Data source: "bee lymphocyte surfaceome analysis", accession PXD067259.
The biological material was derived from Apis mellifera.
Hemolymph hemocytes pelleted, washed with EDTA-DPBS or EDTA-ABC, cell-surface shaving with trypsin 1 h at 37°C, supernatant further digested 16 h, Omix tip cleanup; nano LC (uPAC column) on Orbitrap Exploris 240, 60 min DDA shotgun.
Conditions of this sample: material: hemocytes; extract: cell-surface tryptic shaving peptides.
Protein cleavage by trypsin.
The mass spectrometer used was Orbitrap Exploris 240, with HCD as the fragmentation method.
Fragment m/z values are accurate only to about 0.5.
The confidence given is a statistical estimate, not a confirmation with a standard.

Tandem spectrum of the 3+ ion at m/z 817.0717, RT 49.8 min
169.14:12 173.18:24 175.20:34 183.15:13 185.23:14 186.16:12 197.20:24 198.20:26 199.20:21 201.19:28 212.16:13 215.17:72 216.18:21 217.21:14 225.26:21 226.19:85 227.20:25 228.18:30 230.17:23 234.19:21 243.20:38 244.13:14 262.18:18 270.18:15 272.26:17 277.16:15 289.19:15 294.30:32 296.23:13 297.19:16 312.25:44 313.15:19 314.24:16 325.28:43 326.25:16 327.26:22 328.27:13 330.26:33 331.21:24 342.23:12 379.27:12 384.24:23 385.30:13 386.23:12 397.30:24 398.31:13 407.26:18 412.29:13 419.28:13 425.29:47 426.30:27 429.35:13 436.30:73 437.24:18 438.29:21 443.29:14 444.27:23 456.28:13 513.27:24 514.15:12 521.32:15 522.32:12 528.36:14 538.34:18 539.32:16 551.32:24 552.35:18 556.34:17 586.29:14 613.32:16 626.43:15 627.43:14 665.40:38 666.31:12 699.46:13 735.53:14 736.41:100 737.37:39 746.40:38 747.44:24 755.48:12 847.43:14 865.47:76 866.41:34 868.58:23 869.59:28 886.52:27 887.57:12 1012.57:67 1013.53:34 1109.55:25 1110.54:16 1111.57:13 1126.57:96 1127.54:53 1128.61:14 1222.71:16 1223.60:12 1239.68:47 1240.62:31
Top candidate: ELSLLDNTPQVLNFEANDFNR, 99%
Molecular formula: C107H165N29O37 | Monoisotopic mass: 2448.1921 Da | Precursor error: +0.5 ppm | Intensity explained: 47% | Bonds covered: 14 of 20 | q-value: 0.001 | Protein match: Apolipophorins (LOC408961, A0A7M7SQ18) | Measured neutral mass: 2448.193 Da | Order taken from the database: E1-L2, L5-T8, P9-V11
Assigned peaks: y1 175.20, a2 215.17, b2 243.20, y2-NH3 272.26, y2 289.19, b3-H2O 312.25, b3 330.26, y3-NH3 419.28, b4-H2O 425.29, y3 436.30, y3 13C 437.24, b4 443.29, y4 551.32, b5 or b10 2+ 556.34, y5 665.40, y5 13C 666.31, y6 736.41, y6 13C 737.37, y7-H2O 847.43, y7 865.47, y7 13C 866.41, b8 886.52, b8 13C 887.57, y8 1012.57, y8 13C 1013.53, y9-NH3 1109.55, y9-NH3 13C 1110.54, y9 1126.57, y9 13C 1127.54, y10 1239.68, y10 13C 1240.62